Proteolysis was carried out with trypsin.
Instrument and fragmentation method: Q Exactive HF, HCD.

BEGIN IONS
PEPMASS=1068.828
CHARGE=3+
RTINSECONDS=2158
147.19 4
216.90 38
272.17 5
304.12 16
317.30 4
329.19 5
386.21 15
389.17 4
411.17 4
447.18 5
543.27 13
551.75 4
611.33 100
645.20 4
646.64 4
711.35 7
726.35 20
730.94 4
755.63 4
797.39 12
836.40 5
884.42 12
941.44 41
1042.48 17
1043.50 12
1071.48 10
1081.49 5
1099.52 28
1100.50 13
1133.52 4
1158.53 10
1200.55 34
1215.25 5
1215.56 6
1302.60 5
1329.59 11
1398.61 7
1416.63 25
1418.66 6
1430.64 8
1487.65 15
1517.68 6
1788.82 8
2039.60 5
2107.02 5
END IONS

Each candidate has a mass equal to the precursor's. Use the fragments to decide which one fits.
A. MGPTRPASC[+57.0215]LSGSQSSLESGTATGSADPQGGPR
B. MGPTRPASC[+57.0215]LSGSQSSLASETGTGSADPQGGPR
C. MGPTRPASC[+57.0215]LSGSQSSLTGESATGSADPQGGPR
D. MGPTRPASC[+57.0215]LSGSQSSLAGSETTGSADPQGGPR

It's B: MGPTRPASC[+57.0215]LSGSQSSLASETGTGSADPQGGPR. How many b and y ions does each candidate match? 17 for A, 22 for B, 19 for C and 19 for D.

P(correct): 0.99
Fragment ions: 272.17 [y2+], 329.19 [y3+], 386.21 [y4+], 611.33 [y6+], 726.35 [y7+], 797.39 [y8+], 884.42 [y9+], 941.44 [y10+], 1042.48 [y11+], 1099.52 [y12+], 1200.55 [y13+], 1329.59 [y14+], 1416.63 [y15+], 1487.65 [y16+], 543.27 [b5+], 711.35 [b7+], 1071.48 [b10+], 1158.53 [b11+], 1215.56 [b12+], 1302.60 [b13+], 1430.64 [b14+], 1517.68 [b15+], 1788.82 [b18+], 1081.49 [y12-H2O+], 1398.61 [y15-H2O+], 389.17 [int(ASET)]